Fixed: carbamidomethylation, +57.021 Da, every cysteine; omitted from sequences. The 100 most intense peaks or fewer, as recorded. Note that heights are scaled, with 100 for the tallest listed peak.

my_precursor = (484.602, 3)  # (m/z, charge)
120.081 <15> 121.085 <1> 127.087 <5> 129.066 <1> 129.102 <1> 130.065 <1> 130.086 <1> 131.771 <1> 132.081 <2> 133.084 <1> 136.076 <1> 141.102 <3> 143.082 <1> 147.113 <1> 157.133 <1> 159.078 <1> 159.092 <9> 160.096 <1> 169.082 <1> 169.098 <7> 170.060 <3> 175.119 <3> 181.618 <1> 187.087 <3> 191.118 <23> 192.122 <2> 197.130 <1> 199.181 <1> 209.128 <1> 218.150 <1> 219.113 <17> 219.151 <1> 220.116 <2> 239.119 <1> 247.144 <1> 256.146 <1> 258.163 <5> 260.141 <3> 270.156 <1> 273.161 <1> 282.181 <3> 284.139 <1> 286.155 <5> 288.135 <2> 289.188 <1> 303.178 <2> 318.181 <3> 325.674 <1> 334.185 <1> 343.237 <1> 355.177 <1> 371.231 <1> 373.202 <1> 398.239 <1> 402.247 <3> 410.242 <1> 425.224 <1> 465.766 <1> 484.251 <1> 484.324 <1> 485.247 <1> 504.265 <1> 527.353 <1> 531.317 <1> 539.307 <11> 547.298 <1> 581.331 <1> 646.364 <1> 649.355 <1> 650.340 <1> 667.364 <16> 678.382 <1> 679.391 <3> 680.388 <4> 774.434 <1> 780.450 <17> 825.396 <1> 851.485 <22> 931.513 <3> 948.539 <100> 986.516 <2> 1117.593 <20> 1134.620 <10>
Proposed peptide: AFVWPAIQHVQR, 0.99
Elemental formula: C69H102N20O15
Theoretical neutral mass: 1450.7834 Da
Matched intensity: 87%
Backbone bonds with an ion: 10 of 11
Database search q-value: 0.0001
Protein's organism: Trichoplusia ni
Measured neutral mass: 1450.784 Da
Order taken from the database: A1-F2
Peak labels:
120.081: immonium F
121.085: immonium F isotope
141.102: int PA-CO
159.092: immonium W
160.096: immonium W isotope
169.098: int PA
175.119: y1
191.118: a2
192.122: a2 isotope
219.113: b2
219.151: int FV-CO
220.116: b2 isotope
247.144: int FV
256.146: int WP-CO
258.163: int VW-CO
270.156: y4 2+
282.181: int PAI
284.139: int WP
286.155: int VW
303.178: y2
318.181: b3
325.674: y5-NH3 2+
334.185: y5 2+
355.177: int WPA
402.247: y3
410.242: int PAIQ
504.265: b4
539.307: y4
547.298: int PAIQH
646.364: int PAIQHV
650.340: y5-NH3
667.364: y5
780.450: y6
851.485: y7
931.513: y8-NH3
948.539: y8
1117.593: y9-NH3
1134.620: y9

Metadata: Species in the dataset: Spodoptera frugiperda and Trichoplusia ni. Sample details: strain: High Five; material: cells; extract: tryptic peptides, high pH reversed-phase prefractionated; method: MaxQuant Andromeda peak list, HCD FTMS. The enzyme used for digestion was trypsin. Note that fragments of known charge are reported as if singly charged.